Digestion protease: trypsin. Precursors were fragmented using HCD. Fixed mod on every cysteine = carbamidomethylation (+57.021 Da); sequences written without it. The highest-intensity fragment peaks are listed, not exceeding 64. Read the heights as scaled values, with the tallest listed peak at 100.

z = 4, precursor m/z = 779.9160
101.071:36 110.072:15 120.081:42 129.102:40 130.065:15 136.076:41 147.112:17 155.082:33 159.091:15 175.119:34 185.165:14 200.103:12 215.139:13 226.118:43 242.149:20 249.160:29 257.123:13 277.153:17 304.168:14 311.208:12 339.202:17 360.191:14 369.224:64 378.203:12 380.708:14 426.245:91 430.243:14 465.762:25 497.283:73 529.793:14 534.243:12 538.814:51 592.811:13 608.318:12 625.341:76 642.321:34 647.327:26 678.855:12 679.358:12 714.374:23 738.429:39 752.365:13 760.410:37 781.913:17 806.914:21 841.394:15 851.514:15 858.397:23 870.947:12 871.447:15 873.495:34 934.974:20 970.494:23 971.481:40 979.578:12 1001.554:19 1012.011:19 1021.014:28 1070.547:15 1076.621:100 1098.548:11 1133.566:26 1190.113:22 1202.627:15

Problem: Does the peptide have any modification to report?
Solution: Yes. Mods: cyclisation to pyroglutamate on the N-terminus.

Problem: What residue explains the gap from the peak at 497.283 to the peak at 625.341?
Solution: Gap 128.058: glutamine (Q), residue mass 128.059.

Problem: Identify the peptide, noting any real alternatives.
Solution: [Gln->pyro-Glu]-QRHELLLGAGSGPGAGQQQATPGALLQAGPPR, probability 0.99

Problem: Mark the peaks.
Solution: 101.07 = imm(Q) | 110.07 = imm(H) | 155.08 = internal GP | 175.12 = y1 | 200.10 = internal QA | 226.12 = internal PGA | 242.15 = internal LQ | 257.12 = internal QQ | 339.20 = internal PGAL | 369.22 = y3 | 380.71 = b6++ | 426.25 = y4 | 465.76 = b8++ | 497.28 = y5 | 529.79 = b10++ | 534.24 = b4 | 538.81 = y11++ | 592.81 = b12-H2O++ | 608.32 = y6-NH3 | 625.34 = y6 | 647.33 = b5 | 678.86 = b14++ | 679.36 = b14++ isotope | 714.37 = b15++ | 738.43 = y7 | 760.41 = b6 | 806.91 = b17++ | 851.51 = y8 | 870.95 = b18++ | 871.45 = b18++ isotope | 873.50 = b7 | 934.97 = b19++ | 970.49 = b20++ | 979.58 = y10 | 1001.55 = b9 | 1012.01 = b21-H2O++ | 1021.01 = b21++ | 1076.62 = y11 | 1133.57 = b24++ | 1190.11 = b25++ | 1202.63 = b12

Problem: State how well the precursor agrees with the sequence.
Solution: Computed m/z 779.9142, giving +2.4 ppm error.